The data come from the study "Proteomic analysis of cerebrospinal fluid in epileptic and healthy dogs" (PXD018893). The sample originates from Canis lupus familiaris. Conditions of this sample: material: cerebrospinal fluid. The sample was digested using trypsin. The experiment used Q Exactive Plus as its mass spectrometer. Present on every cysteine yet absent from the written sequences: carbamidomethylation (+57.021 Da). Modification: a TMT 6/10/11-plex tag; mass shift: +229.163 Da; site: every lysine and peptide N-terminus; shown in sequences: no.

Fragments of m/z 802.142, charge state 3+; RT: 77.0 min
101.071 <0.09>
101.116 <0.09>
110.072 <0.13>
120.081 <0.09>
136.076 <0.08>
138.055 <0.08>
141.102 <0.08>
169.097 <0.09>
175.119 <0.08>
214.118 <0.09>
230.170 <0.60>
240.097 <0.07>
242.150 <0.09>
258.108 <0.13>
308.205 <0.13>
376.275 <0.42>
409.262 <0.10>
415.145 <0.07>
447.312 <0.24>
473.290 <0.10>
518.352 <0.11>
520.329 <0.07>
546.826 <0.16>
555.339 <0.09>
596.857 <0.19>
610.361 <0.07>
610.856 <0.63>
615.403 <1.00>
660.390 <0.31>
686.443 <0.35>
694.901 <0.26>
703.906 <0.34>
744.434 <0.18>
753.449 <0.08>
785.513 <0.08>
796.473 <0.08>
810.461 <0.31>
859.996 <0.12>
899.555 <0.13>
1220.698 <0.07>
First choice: KTEQFQVSVNVAPAAK (99%)
Matched intensity: 85%; Bonds covered: 13 of 15; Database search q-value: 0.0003; Source protein: Inter-alpha-trypsin inhibitor heavy chain 4 (ITIH4, A0A8C0M760); Location: 198-213; Species: Canis lupus; Precursor neutral mass: 2403.404 Da
Ions assigned:
Imm-Q	101.071
Imm-F	120.081
int. AP-CO	141.102
int. AP	169.097
int. VN	214.118
whole tag	230.170
int. EQ-H2O	240.097
int. EQ	258.108
y4++	308.205
y1	376.275
b3++	409.262
y2	447.312
b4++	473.290
y3	518.352
b5++	546.826
b6++	610.856
y4	615.403
b7++	660.390
y5	686.443
b8-H2O++	694.901
b8++	703.906
b9-H2O++	744.434
y6	785.513
precursor-NH3+++	796.473
b10++	810.461
b11++	859.996
y7	899.555
b6	1220.698